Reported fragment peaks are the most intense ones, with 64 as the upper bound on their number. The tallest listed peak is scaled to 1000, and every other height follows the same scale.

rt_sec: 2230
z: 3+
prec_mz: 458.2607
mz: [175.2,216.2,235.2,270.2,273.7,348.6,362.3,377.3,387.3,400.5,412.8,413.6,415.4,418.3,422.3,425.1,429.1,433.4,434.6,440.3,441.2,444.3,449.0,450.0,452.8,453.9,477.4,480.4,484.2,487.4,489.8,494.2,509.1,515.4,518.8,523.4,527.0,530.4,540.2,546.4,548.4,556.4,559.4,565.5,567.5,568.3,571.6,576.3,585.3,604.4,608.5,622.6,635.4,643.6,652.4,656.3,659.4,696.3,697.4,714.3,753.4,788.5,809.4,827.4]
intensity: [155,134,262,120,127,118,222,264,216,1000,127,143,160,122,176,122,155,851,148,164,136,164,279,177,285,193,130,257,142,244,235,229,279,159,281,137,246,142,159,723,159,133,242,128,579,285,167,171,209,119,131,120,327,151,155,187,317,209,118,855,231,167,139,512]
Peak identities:
mz,ion
362.3,y3 +SKK
433.4,y4 +A
546.4,y5 +L
659.4,y6 +L
788.5,y7 +E
387.3,b3 +KEE
484.2,b4 +P
585.3,b5 +T
714.3,b6 +E
827.4,b7 +L
415.4,y4-H2O
696.3,b6-H2O
809.4,b7-H2O
434.6,y4 13C
697.4,b6-H2O 13C
Ranking:
  KEEPTELLASKK	very strong, 99%
PTMs: none; Calculated monoisotopic mass: 1371.7609 Da; Precursor mass error: -0.5 ppm; Taxon: Pogona vitticeps; Order taken from the database: K1-E3, S10-K12

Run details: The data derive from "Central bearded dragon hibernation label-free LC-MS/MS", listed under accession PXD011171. The sample was prepared from Pogona vitticeps. The study profiles transcriptome and proteome changes across the hibernation season in a reptile, the central bearded dragon. Brain, heart and skeletal muscle were taken from three male animals per time point; proteomics compared late hibernation with 2 months post-arousal using label-free quantification. Proteins were cut into peptides with trypsin. Spectra from Orbitrap Fusion Lumos. Expect fragment mass errors of up to 0.5 m/z.